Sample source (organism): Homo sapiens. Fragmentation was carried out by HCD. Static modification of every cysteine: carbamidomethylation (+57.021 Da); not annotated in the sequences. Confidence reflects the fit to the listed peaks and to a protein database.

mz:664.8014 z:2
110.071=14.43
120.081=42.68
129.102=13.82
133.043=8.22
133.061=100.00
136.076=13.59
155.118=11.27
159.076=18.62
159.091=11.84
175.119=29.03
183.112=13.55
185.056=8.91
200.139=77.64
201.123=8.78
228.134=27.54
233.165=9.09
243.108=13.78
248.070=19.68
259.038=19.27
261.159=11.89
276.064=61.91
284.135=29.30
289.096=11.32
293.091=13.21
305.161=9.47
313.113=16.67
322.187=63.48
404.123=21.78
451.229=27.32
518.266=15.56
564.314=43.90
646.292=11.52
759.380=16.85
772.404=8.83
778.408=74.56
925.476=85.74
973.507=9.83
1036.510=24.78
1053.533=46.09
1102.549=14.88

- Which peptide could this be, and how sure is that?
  {"DCQFDVLEFR": "99%"}

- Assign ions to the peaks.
  925.48,y7
778.41,y6
322.19,y2
276.06,b2
1053.53,y8
564.31,y4
120.08,immonium F
175.12,y1
451.23,y3
1036.51,y8-NH3
404.12,b3
248.07,a2
518.27,y8-H2O²⁺
289.10,CQ internal
305.16,y2-NH3
133.04,immonium C(cam)